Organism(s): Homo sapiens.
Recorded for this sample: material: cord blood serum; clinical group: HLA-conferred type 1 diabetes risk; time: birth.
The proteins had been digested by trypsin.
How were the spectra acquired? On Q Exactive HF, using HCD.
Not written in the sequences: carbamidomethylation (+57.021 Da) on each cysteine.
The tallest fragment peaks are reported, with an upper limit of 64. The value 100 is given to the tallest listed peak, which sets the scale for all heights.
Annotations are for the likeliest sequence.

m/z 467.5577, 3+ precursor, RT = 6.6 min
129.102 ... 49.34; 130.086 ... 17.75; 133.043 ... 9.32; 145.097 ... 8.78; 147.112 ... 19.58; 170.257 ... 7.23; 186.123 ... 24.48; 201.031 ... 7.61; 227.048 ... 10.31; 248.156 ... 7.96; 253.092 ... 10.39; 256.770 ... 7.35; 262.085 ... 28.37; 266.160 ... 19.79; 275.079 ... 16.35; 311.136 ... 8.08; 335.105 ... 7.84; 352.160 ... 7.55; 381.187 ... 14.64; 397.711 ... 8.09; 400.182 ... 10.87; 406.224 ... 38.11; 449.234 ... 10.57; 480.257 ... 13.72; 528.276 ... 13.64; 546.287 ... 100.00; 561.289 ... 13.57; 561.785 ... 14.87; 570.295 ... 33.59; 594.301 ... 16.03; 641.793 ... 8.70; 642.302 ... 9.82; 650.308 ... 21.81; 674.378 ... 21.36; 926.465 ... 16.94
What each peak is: 147.112 = y1; 248.156 = y2; 449.234 = y4; 546.287 = y5; 674.378 = y6; 406.224 = y7^2+; 926.465 = y8; 570.295 = y10^2+; 650.308 = y11^2+; 262.085 = b2; 129.102 = y1-H2O; 130.086 = y1-NH3; 528.276 = y5-H2O; 397.711 = y7-NH3^2+; 561.289 = y10-H2O^2+; 641.793 = y11-NH3^2+; 253.092 = internal DH; 266.160 = internal HK; 275.079 = internal CN; 352.160 = internal VDH; 381.187 = internal DHK; 400.182 = internal PSNT; 480.257 = internal VDHK; 133.043 = C(cam) immonium; 561.785 = y10-H2O^2+ M+1
Hits:
- TCNVDHKPSNTK, near certain, 99%
Modifications: only the fixed ones | Elemental formula: C56H93N19O21S | Explained intensity: 83% | Cleavages seen: 9 of 11 | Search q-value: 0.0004 | Precursor neutral mass: 1399.651 Da